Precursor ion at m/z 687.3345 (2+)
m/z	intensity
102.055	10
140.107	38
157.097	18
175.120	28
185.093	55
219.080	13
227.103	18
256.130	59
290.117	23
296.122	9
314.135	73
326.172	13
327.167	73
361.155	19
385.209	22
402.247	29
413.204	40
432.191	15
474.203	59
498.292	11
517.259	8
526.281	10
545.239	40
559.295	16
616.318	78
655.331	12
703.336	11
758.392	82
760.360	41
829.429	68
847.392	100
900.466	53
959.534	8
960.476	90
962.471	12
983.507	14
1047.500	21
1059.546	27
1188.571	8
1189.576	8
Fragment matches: 175.120 [y1] | 559.295 [y7] | 616.318 [y8] | 758.392 [y10] | 829.429 [y11] | 900.466 [y12] | 1047.500 [y13] | 1189.576 [y15] | 185.093 [b2] | 256.130 [b3] | 327.167 [b4] | 474.203 [b5] | 545.239 [b6] | 983.507 [y13-CH4SO] | 157.097 [a2] | 655.331 [precursor-CH4SO^2+] | 219.080 [AM[Oxidation] internal] | 290.117 [AAM[Oxidation] internal] | 361.155 [AAAM[Oxidation] internal]
Ranking:
  [Acetyl]-AAAAM[Oxidation]AAAAGGGAGAAR (confidence 99%)
Molecular formula: C54H92N20O20S | Monoisotopic mass: 1372.6517 Da | Error: +2.0 ppm | Cleavages seen: 9 of 16 | From protein: ADP-ribosylhydrolase ARH3 (ADPRS, Q9NX46) | Organism: Homo sapiens | Neutral mass: 1372.654 Da

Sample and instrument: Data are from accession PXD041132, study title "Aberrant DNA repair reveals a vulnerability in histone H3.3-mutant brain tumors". Sample from Homo sapiens. Experimental condition: strain: U2OS; material: cells (histone gel bands from total extract). Protein cleavage by trypsin. Acquired on Q Exactive HF with HCD.